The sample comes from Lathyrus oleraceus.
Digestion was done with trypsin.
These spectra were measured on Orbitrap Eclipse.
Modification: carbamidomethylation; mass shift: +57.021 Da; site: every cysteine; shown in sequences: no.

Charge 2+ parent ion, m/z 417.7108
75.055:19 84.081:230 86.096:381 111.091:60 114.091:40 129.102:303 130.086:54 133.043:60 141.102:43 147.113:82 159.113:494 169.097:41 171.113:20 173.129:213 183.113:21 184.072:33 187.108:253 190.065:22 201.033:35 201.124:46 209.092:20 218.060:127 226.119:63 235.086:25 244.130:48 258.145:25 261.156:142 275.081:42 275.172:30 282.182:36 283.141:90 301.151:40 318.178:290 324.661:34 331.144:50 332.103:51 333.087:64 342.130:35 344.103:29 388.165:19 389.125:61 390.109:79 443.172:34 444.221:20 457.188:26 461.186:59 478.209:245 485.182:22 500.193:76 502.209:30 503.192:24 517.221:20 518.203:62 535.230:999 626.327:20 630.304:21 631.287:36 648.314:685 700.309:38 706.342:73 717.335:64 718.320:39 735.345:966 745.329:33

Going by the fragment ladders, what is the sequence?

Neutral precursor mass: 833.407 Da, from m/z 417.7108 at charge 2+.

We read the y series from the C-terminus, starting from water plus a proton (19.018):
y1 147.113: +128.095 = K
y2 261.156: +114.043 = N
y3 318.178: +57.022 = G
y4 478.209: +160.031 = C(+57.02)
y5 535.230: +57.021 = G
y6 648.314: +113.084 = L/I
y7 735.345: +87.031 = S
What is left from the last y ion to MH+: 99.07 = V

The match is the peptide VSLGCGNK. Its calculated mass is 833.407 Da. The masses do not tell L from I, so that choice is not read from the ladders.

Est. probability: 99%
Fragment matches:
* 84.081 = immonium K-NH3
* 86.096 = immonium L/I
* 129.102 = y1-H2O
* 130.086 = y1-NH3
* 133.043 = immonium C(cam)
* 147.113 = y1
* 159.113 = a2
* 169.097 = b2-H2O
* 171.113 = int. LG
* 173.129 = int. SL-CO
* 183.113 = int. SL-H2O
* 187.108 = b2
* 190.065 = int. GC-CO
* 201.124 = int. SL
* 218.060 = int. GC
* 244.130 = y2-NH3
* 258.145 = int. SLG
* 261.156 = y2
* 275.081 = int. GCG
* 282.182 = b3-H2O
* 301.151 = y3-NH3
* 318.178 = y3
* 324.661 = y6(2+)
* 331.144 = int. LGC
* 332.103 = int. CGN
* 388.165 = int. LGCG
* 389.125 = int. GCGN
* 461.186 = y4-NH3
* 478.209 = y4
* 518.203 = y5-NH3
* 535.230 = y5
* 631.287 = y6-NH3
* 648.314 = y6
* 717.335 = y7-H2O
* 718.320 = y7-NH3
* 735.345 = y7